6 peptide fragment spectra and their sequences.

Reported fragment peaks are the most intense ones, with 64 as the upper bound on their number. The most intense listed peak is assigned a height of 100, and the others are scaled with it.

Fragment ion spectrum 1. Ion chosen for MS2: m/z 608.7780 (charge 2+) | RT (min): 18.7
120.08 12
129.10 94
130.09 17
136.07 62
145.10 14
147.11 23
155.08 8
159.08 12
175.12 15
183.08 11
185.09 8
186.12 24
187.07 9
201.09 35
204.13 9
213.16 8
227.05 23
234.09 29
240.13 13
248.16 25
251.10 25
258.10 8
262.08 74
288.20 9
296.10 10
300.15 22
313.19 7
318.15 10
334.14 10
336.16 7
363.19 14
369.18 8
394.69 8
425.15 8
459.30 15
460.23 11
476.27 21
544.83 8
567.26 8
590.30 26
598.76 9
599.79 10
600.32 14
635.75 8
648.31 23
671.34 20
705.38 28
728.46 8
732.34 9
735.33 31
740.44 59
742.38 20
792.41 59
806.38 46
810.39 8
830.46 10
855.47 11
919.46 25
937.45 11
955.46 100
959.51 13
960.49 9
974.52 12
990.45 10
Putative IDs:
- TC(+57.02)YSTQLDTK	99%
Elemental formula: C50H81N13O20S
Observed mass: 1215.541 Da
Identified fragments:
120.08 12 unassigned
129.10 94 y1-18
130.09 17 y1-17
136.07 62 imm. Y
145.10 14 unassigned
147.11 23 y1
155.08 8 unassigned
159.08 12 unassigned
175.12 15 unassigned
183.08 11 unassigned
185.09 8 unassigned
186.12 24 unassigned
187.07 9 unassigned
201.09 35 unassigned
204.13 9 unassigned
213.16 8 unassigned
227.05 23 unassigned
234.09 29 a2
240.13 13 unassigned
248.16 25 y2
251.10 25 unassigned
258.10 8 unassigned
262.08 74 b2
288.20 9 unassigned
296.10 10 unassigned
300.15 22 unassigned
313.19 7 unassigned
318.15 10 unassigned
334.14 10 unassigned
336.16 7 unassigned
363.19 14 y3
369.18 8 unassigned
394.69 8 unassigned
425.15 8 b3
459.30 15 unassigned
460.23 11 unassigned
476.27 21 y4
544.83 8 unassigned
567.26 8 unassigned
590.30 26 unassigned
598.76 9 unassigned
599.79 10 unassigned
600.32 14 unassigned
635.75 8 unassigned
648.31 23 unassigned
671.34 20 unassigned
705.38 28 y6
728.46 8 unassigned
732.34 9 unassigned
735.33 31 unassigned
740.44 59 unassigned
742.38 20 unassigned
792.41 59 y7
806.38 46 unassigned
810.39 8 unassigned
830.46 10 unassigned
855.47 11 unassigned
919.46 25 unassigned
937.45 11 y8-18
955.46 100 y8
959.51 13 unassigned
960.49 9 unassigned
974.52 12 unassigned
990.45 10 unassigned

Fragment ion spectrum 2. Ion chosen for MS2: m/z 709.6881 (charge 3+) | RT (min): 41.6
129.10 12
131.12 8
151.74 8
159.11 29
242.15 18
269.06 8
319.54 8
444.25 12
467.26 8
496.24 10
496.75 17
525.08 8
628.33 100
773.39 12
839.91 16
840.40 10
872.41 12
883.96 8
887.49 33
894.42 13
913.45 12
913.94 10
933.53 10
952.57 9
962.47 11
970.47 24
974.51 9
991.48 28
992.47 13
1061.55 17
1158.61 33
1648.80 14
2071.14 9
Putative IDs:
- LQLSDDEAPPSSPSLNLSTR	90%
Elemental formula: C89H147N25O35
Observed mass: 2126.042 Da
Identified fragments:
129.10 12 unassigned
131.12 8 unassigned
151.74 8 unassigned
159.11 29 unassigned
242.15 18 b2
269.06 8 unassigned
319.54 8 unassigned
444.25 12 y8^2
467.26 8 unassigned
496.24 10 unassigned
496.75 17 unassigned
525.08 8 unassigned
628.33 100 y12^2
773.39 12 unassigned
839.91 16 unassigned
840.40 10 unassigned
872.41 12 b8
883.96 8 unassigned
887.49 33 y8
894.42 13 unassigned
913.45 12 unassigned
913.94 10 unassigned
933.53 10 unassigned
952.57 9 unassigned
962.47 11 unassigned
970.47 24 unassigned
974.51 9 unassigned
991.48 28 unassigned
992.47 13 unassigned
1061.55 17 y10
1158.61 33 y11
1648.80 14 unassigned
2071.14 9 unassigned

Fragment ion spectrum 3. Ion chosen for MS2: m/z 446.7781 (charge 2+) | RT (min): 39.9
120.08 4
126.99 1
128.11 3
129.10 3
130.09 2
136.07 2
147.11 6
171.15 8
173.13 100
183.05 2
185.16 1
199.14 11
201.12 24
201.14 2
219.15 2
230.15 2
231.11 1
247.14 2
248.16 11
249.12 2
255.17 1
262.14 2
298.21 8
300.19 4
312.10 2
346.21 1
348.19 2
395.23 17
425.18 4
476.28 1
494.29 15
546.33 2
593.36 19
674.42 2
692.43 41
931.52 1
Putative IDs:
- SIVVVFTK	99%
Elemental formula: C43H73N9O11
Observed mass: 891.542 Da
Identified fragments:
120.08 4 imm. F
126.99 1 unassigned
128.11 3 unassigned
129.10 3 y1-18
130.09 2 y1-17
136.07 2 unassigned
147.11 6 y1
171.15 8 int. VV-28
173.13 100 a2
183.05 2 unassigned
185.16 1 unassigned
199.14 11 int. VV
201.12 24 b2
201.14 2 unassigned
219.15 2 int. VF-28
230.15 2 y2-18
231.11 1 int. FT-18
247.14 2 int. VF
248.16 11 y2
249.12 2 int. FT
255.17 1 unassigned
262.14 2 unassigned
298.21 8 int. VVV
300.19 4 b3
312.10 2 unassigned
346.21 1 int. VVF
348.19 2 int. VFT
395.23 17 y3
425.18 4 unassigned
476.28 1 y4-18
494.29 15 y4
546.33 2 unassigned
593.36 19 y5
674.42 2 y6-18
692.43 41 y6
931.52 1 unassigned

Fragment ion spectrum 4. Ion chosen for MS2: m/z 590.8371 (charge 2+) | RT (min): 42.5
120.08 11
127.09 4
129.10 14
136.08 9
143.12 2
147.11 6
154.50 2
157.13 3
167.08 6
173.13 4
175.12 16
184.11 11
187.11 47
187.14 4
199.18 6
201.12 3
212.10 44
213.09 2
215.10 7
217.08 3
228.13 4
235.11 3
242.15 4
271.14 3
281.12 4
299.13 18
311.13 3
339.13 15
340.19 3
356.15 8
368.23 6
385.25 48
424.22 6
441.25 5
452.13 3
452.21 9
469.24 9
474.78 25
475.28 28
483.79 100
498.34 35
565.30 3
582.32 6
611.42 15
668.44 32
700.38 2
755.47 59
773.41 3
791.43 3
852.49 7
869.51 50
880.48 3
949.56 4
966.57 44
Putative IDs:
- DVPNSGIIPLR	99%
Elemental formula: C52H89N15O16
Observed mass: 1179.660 Da
Identified fragments:
120.08 11 unassigned
127.09 4 unassigned
129.10 14 unassigned
136.08 9 unassigned
143.12 2 unassigned
147.11 6 unassigned
154.50 2 unassigned
157.13 3 unassigned
167.08 6 unassigned
173.13 4 unassigned
175.12 16 y1
184.11 11 int. PN-28
187.11 47 a2
187.14 4 unassigned
199.18 6 unassigned
201.12 3 unassigned
212.10 44 int. PN
213.09 2 unassigned
215.10 7 b2
217.08 3 unassigned
228.13 4 unassigned
235.11 3 unassigned
242.15 4 unassigned
271.14 3 unassigned
281.12 4 int. PNS-18
299.13 18 int. PNS
311.13 3 unassigned
339.13 15 unassigned
340.19 3 unassigned
356.15 8 int. PNSG
368.23 6 y3-17
385.25 48 y3
424.22 6 unassigned
441.25 5 unassigned
452.13 3 unassigned
452.21 9 unassigned
469.24 9 int. PNSGI
474.78 25 y9-18^2
475.28 28 y9-17^2
483.79 100 y9^2
498.34 35 y4
565.30 3 unassigned
582.32 6 p-17^2
611.42 15 y5
668.44 32 y6
700.38 2 unassigned
755.47 59 y7
773.41 3 unassigned
791.43 3 unassigned
852.49 7 y8-17
869.51 50 y8
880.48 3 unassigned
949.56 4 unassigned
966.57 44 y9

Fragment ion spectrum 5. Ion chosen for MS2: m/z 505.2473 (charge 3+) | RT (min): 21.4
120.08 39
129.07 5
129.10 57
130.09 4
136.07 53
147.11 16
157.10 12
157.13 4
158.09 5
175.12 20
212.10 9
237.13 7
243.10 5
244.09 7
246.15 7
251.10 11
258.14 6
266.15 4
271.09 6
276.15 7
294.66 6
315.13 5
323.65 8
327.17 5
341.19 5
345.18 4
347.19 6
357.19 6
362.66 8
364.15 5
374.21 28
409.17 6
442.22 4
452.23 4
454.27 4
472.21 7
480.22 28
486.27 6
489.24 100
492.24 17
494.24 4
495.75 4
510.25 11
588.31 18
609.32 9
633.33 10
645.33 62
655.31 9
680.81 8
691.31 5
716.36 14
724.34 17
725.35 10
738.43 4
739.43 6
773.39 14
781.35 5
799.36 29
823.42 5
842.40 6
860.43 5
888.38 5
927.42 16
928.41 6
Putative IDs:
- HVENPNVDVYAEK	99%
Elemental formula: C66H100N18O23
Observed mass: 1512.720 Da
Identified fragments:
120.08 39 unassigned
129.07 5 unassigned
129.10 57 y1-18
130.09 4 y1-17
136.07 53 imm. Y
147.11 16 y1
157.10 12 unassigned
157.13 4 unassigned
158.09 5 unassigned
175.12 20 unassigned
212.10 9 unassigned
237.13 7 b2
243.10 5 unassigned
244.09 7 unassigned
246.15 7 unassigned
251.10 11 unassigned
258.14 6 y2-18
266.15 4 unassigned
271.09 6 unassigned
276.15 7 y2
294.66 6 unassigned
315.13 5 unassigned
323.65 8 unassigned
327.17 5 unassigned
341.19 5 unassigned
345.18 4 unassigned
347.19 6 y3
357.19 6 unassigned
362.66 8 unassigned
364.15 5 int. YAE
374.21 28 unassigned
409.17 6 unassigned
442.22 4 unassigned
452.23 4 unassigned
454.27 4 unassigned
472.21 7 unassigned
480.22 28 b4
486.27 6 unassigned
489.24 100 unassigned
492.24 17 y4-18
494.24 4 unassigned
495.75 4 unassigned
510.25 11 y4
588.31 18 unassigned
609.32 9 y5
633.33 10 unassigned
645.33 62 unassigned
655.31 9 unassigned
680.81 8 unassigned
691.31 5 b6
716.36 14 unassigned
724.34 17 unassigned
725.35 10 unassigned
738.43 4 unassigned
739.43 6 unassigned
773.39 14 unassigned
781.35 5 unassigned
799.36 29 unassigned
823.42 5 y7
842.40 6 unassigned
860.43 5 unassigned
888.38 5 b8-17
927.42 16 unassigned
928.41 6 unassigned

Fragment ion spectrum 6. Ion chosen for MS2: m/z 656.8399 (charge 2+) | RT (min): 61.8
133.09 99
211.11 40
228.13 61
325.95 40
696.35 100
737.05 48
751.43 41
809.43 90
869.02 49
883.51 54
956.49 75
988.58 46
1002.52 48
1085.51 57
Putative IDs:
- INEFLSWFTR	90%
Elemental formula: C63H89N15O16
Observed mass: 1311.665 Da
Identified fragments:
133.09 99 unassigned
211.11 40 b2-17
228.13 61 b2
325.95 40 unassigned
696.35 100 y5
737.05 48 unassigned
751.43 41 unassigned
809.43 90 y6
869.02 49 unassigned
883.51 54 unassigned
956.49 75 y7
988.58 46 unassigned
1002.52 48 unassigned
1085.51 57 unassigned

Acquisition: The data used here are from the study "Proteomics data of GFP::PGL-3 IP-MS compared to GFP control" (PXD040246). The biological source of the sample is Caenorhabditis elegans. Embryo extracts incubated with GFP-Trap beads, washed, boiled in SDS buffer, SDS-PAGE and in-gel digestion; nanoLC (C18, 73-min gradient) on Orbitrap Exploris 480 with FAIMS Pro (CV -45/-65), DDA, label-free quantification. The sample: material: embryos; treatment: heat stress (26 °C); extract: GFP-Trap immunoprecipitation. Digest: trypsin. Acquisition: HCD on Orbitrap Exploris 480.